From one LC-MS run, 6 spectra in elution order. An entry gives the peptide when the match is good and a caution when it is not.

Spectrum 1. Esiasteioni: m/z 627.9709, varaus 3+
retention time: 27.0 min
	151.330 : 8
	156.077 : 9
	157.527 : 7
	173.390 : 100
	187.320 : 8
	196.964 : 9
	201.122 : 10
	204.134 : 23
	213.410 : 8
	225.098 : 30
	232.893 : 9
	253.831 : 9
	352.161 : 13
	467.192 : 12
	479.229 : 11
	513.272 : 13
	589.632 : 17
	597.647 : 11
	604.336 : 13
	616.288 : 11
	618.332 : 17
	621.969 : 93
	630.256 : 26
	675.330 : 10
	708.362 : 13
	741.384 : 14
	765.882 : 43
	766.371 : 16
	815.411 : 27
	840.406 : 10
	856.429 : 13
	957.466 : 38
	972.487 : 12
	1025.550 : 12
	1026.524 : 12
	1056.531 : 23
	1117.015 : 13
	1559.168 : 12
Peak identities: [(204.134, "y2"), (604.336, "y6"), (741.384, "y7"), (856.429, "y8"), (957.466, "y9"), (479.229, "y9(2+)"), (1056.531, "y10"), (708.362, "y13(2+)"), (765.882, "y14(2+)"), (815.411, "y15(2+)"), (589.632, "y16(3+)"), (352.161, "b3"), (467.192, "b4"), (630.256, "b5"), (766.371, "b14-H2O(2+)"), (225.098, "a2"), (621.969, "precursor-H2O(3+)"), (201.122, "internal-VT")]
Peptide call: N[+0.9840]HVDYPVVTDHASLQ[+0.9840]GK
Certainty: very high
Calculated mass: 1880.8905 Da
Bond coverage: 11 of 16
Precursor neutral mass: 1880.891 Da
Order not shown by the fragments: P6-V7, A12-Q15, G16-K17

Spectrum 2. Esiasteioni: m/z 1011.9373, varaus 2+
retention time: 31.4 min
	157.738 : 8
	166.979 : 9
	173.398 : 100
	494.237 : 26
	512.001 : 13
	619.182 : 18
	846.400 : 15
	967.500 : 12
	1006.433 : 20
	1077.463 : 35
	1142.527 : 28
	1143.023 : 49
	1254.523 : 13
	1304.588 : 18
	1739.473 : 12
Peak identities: [(846.400, "y7"), (1006.433, "y8"), (1077.463, "y9"), (1304.588, "y11")]
Peptide call: AMLDQC[+57.0215]NLAC[+57.0215]ADDIEQR
Certainty: high
Calculated mass: 2021.8605 Da
Bond coverage: 4 of 16
Precursor neutral mass: 2021.860 Da
Order not shown by the fragments: A1-C6, N7-L8, A11-R17

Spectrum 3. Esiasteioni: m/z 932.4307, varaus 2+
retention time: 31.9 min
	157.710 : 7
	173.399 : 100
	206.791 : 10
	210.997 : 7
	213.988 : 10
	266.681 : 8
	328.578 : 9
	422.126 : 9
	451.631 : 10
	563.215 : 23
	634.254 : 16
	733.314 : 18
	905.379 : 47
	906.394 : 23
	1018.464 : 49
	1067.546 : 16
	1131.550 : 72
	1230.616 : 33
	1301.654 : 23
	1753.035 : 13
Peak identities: [(905.379, "y7"), (1018.464, "y8"), (1131.550, "y9"), (1230.616, "y10"), (1301.654, "y11"), (563.215, "b5"), (634.254, "b6"), (733.314, "b7"), (1067.546, "y9-CH4SO")]
Peptide call: FDDNAAVLINDQ[+0.9840]M[+15.9949]QPR
Certainty: very low
Next best: FDDNAAVLINDQM[+15.9949]Q[+0.9840]PR [very low]; FDDNAAVLIN[+0.9840]DQM[+15.9949]QPR [very low]
Too few site-determining ions to place the modification firmly.
Precursor neutral mass: 1862.847 Da

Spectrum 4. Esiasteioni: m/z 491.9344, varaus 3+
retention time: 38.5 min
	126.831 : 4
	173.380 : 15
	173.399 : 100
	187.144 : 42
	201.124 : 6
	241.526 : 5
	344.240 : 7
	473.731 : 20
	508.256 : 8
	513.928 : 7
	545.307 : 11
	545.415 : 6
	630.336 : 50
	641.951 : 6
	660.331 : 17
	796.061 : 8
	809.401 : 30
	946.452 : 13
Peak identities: [(508.256, "y4"), (809.401, "y7"), (946.452, "y8"), (473.731, "y8(2+)"), (630.336, "y11(2+)"), (187.144, "a2"), (201.124, "internal-IS")]
Peptide call: TISLLHGMLGFQ[+0.9840]R
Certainty: high
Calculated mass: 1472.7810 Da
Bond coverage: 4 of 12
Precursor neutral mass: 1472.781 Da
Order not shown by the fragments: T1-I2, S3-L5, G7-L9, G10-R13

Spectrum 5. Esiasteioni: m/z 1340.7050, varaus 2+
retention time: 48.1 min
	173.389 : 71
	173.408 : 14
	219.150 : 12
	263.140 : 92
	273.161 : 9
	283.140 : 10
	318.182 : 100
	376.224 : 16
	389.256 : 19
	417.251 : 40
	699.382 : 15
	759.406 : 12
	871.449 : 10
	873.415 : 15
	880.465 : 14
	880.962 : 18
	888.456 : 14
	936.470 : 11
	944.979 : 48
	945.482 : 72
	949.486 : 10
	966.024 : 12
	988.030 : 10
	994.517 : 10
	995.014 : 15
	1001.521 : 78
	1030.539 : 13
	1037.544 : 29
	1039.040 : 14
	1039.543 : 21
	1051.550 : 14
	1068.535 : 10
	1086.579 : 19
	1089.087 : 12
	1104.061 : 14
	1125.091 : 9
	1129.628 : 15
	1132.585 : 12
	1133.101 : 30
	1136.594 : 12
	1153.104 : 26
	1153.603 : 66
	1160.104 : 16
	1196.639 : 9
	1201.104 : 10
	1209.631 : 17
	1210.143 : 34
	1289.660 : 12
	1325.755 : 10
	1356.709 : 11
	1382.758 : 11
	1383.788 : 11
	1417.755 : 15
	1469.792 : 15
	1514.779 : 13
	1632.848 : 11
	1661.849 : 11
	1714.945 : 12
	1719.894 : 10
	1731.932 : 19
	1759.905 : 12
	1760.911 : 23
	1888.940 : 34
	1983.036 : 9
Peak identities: [(263.140, "y2"), (376.224, "y3"), (1731.932, "y16"), (1132.585, "y21(2+)"), (318.182, "b3"), (417.251, "b4"), (699.382, "b7"), (949.486, "b9"), (1289.660, "b13"), (1417.755, "b14"), (1514.779, "b15"), (1714.945, "b17"), (1039.040, "b20(2+)"), (1153.104, "b22(2+)"), (1209.631, "b23(2+)"), (1030.539, "b20-NH3(2+)"), (1201.104, "b23-NH3(2+)"), (389.256, "a4"), (283.140, "internal-PNA"), (1039.543, "b20(2+) iso1"), (1153.603, "b22(2+) iso1"), (1210.143, "b23(2+) iso1")]
Peptide call: AVFVPNASYSGPVKPSLSQFVELPF
Certainty: high
Calculated mass: 2679.3948 Da
Bond coverage: 11 of 24
Precursor neutral mass: 2679.395 Da
Order not shown by the fragments: A1-F3, P5-A7, S8-Y9, S10-V13, S16-L17, S18-F20, V21-E22, P24-F25

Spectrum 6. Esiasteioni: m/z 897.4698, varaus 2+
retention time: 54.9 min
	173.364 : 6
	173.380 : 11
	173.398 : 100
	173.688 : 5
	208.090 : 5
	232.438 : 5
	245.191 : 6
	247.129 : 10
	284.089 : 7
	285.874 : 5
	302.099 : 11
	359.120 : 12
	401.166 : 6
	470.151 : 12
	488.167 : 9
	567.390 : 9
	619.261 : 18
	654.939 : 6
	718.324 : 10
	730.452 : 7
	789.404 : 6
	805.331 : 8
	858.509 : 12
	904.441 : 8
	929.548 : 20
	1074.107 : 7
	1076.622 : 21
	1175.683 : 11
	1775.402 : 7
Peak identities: [(247.129, "y2"), (619.261, "y6"), (718.324, "y7"), (567.390, "b5"), (730.452, "b6"), (858.509, "b7"), (929.548, "b8"), (1076.622, "b9"), (1175.683, "b10"), (284.089, "internal-EGD-H2O"), (302.099, "internal-EGD"), (359.120, "internal-GDAD"), (401.166, "internal-VEGD")]
Peptide call: VLLQLYQAFVEGDADL
Certainty: high
Calculated mass: 1792.9247 Da
Bond coverage: 7 of 15
Precursor neutral mass: 1792.925 Da
Order not shown by the fragments: V1-L5, E11-A14, D15-L16

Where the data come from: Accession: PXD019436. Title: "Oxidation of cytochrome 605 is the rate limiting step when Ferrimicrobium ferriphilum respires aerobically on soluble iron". In terms of species, the sample is from Ferrimicrobium acidiphilum DSM 19497. Conditions of this sample: run type: fraction series; strain: DSM 19497; material: cells; fraction: basic reverse phase fraction 05. The proteins were cleaved with trypsin. Fragmentation by HCD; spectra measured on Orbitrap Fusion.